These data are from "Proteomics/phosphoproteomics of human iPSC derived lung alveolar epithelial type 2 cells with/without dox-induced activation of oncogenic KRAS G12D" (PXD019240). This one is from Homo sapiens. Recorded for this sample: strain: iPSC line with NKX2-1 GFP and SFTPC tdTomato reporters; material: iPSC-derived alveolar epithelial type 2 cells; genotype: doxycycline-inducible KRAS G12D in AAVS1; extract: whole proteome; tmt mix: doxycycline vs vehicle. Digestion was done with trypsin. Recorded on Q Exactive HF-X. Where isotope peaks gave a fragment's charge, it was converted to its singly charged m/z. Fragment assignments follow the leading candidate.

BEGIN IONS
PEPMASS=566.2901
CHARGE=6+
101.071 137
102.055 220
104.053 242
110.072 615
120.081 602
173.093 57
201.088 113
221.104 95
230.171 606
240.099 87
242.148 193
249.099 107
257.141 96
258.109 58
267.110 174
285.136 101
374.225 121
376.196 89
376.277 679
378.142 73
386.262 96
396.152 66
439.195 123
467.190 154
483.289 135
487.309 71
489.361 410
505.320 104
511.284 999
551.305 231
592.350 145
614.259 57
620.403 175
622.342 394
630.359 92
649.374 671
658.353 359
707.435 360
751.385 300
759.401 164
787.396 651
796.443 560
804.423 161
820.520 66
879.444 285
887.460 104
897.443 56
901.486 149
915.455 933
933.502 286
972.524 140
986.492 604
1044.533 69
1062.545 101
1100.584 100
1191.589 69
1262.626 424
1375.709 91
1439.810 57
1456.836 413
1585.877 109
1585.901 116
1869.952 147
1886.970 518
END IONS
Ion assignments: imm. Q = 101.071, imm. E = 102.055, imm. M = 104.053, imm. H = 110.072, imm. F = 120.081, internal AE-CO = 173.093, internal AE = 201.088, tag ion = 230.171, internal EQ-H2O = 240.099, internal EH-H2O = 249.099, internal HF-CO = 257.141, internal EQ = 258.109, internal EH = 267.110, internal HF = 285.136, b2 = 374.225, y1 = 376.277, internal EEH-H2O = 378.142, internal EEH = 396.152, internal AEEH = 467.190, a3 = 483.289, y2-H2O = 487.309, y2 = 505.320, b3 = 511.284, y3 = 592.350, a4 = 630.359, y4 = 649.374, b4 = 658.353, a5 = 759.401, b5 = 787.396, y5 = 796.443, a6 = 887.460, b6-H2O = 897.443, b6 = 915.455, y6 = 933.502, b7 = 986.492, y7-H2O = 1044.533, y7 = 1062.545, y8 = 1191.589, y9 = 1262.626, y10 = 1375.709, b9-NH3 = 1439.810, b9 = 1456.836, b10 = 1585.877, b13-NH3 = 1869.952, b13 = 1886.970
Ranked matches:
#1 (tmt)-SGHFEQAIK(tmt)EGEDMIAEEHFGSEK(tmt) | 0.99
Mods: a TMT 6/10/11-plex tag on the N-terminus, a TMT 6/10/11-plex tag on K9 and a TMT 6/10/11-plex tag on K24
Molecular formula: C140[13C]12H233N34[15N]3O48S
Monoisotopic mass: 3391.6963 Da
Precursor mass error: +0.2 ppm
Intensity explained: 78%
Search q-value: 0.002
Protein match: Spectrin beta chain, non-erythrocytic 1 (SPTBN1, Q01082)
Residues: 691-714
Measured neutral mass: 3391.697 Da
Order taken from the database: S1-G2, I8-K9, G11-D13